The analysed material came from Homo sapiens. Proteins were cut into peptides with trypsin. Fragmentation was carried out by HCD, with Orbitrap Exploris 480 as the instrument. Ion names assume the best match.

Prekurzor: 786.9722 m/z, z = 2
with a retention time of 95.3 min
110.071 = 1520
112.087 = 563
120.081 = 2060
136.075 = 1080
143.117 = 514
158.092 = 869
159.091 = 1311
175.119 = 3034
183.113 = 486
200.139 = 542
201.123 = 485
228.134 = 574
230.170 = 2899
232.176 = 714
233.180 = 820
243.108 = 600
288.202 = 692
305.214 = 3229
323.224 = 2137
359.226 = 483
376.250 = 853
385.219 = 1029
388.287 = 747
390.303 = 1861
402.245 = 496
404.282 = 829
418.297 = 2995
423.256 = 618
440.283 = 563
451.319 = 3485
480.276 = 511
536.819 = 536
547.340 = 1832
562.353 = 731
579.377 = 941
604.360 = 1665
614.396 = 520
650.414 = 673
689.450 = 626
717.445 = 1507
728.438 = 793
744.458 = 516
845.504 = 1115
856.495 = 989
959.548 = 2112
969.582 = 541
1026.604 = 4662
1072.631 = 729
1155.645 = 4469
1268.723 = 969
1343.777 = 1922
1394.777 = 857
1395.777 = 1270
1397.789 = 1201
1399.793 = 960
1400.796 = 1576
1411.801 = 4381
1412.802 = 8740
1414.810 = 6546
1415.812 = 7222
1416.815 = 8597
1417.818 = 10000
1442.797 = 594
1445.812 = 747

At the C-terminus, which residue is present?
Arginine (R)

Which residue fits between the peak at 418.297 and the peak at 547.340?
A residue mass of 129.043, that of glutamate (E), matches the observed gap of 129.043.

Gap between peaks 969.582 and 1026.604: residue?
That is a gap of 57.022, so it matches glycine (G) (residue mass 57.021).

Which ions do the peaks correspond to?
175.119 y1, 288.202 y2, 402.245 y3, 614.396 y5, 728.438 y6, 856.495 y7, 969.582 y8, 1026.604 y9, 1155.645 y10, 418.297 b1, 547.340 b2, 604.360 b3, 717.445 b4, 845.504 b5, 959.548 b6, 1072.631 b7, 158.092 y1-17, 385.219 y3-17, 1268.723 b9-17, 390.303 a1, 689.450 a4, 440.283 LVNL internal, 112.087 Imm-R-17, 305.214 whole tag

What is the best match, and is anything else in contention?
[TMTpro]-IEGLQNLVNLR (very high, 99%)

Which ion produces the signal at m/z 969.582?
Identity of m/z 969.582: y8 - the last 8 residues (LQNLVNLR), charge 1+.

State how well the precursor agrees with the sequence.
The deviation from the calculated m/z of 786.9733 is -1.4 ppm.

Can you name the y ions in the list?
y1, y2, y3, y5, y6, y7, y8, y9 and y10.